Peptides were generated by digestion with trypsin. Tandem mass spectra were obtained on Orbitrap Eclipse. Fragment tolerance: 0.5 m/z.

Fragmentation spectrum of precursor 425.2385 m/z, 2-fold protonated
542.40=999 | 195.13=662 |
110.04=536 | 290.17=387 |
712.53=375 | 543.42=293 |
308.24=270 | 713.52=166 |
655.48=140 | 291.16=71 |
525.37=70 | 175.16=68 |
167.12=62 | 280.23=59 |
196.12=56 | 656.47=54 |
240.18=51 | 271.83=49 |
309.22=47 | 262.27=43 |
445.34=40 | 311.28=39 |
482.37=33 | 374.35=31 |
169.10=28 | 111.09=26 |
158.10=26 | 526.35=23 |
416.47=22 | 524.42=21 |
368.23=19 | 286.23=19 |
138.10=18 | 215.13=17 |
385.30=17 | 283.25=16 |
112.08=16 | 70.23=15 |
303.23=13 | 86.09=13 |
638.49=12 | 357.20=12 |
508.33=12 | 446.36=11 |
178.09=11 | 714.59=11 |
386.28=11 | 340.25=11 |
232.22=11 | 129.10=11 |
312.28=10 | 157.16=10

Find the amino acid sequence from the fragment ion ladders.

The neutral mass of the precursor (m/z 425.2385, 2+) is 848.462 Da.

Stepping through the y ions from the C-terminus, beginning from water plus a proton (19.018):
y1 175.16: +156.14 = R
y? 374.35: +199.19 = a gap (could be A + K/Q, in either order)
y? 445.34: +70.99 = A
y? 542.40: +97.06 = P
y? 655.48: +113.08 = L/I
y? 712.53: +57.05 = G
What is left from the last y ion to MH+: 136.94 = H

b series, read from the N-terminus, starting from a proton (1.007):
b2 195.13: +194.12 = a gap (could be G + H, or P + P, in either order)
b3 308.24: +113.11 = L/I

That gives HGLPA<gap 199.19>R; these steps do not settle the rest. Leu and Ile weigh the same, so both are written L.

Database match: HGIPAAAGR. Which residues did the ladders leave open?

- AAG: calculated 199.096, observed 199.19
Peptide mass: 848.462 Da (calculated).

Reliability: 0.99
Identified fragments: y1 at 175.16 | y4 at 374.35 | y5 at 445.34 | y6 at 542.40 | y6^2 at 271.83 | y7 at 655.48 | y8 at 712.53 | b2 at 195.13 | b3 at 308.24 | y1-17 at 158.10 | y6-18 at 524.42 | y6-17 at 525.37 | b3-18 at 290.17 | a2 at 167.12 | a3 at 280.23 | prec-18^2 at 416.47 | y5 M+1 at 446.36 | y6-17 M+1 at 526.35 | y6 M+1 at 543.42 | y7 M+1 at 656.47 | y8 M+1 at 713.52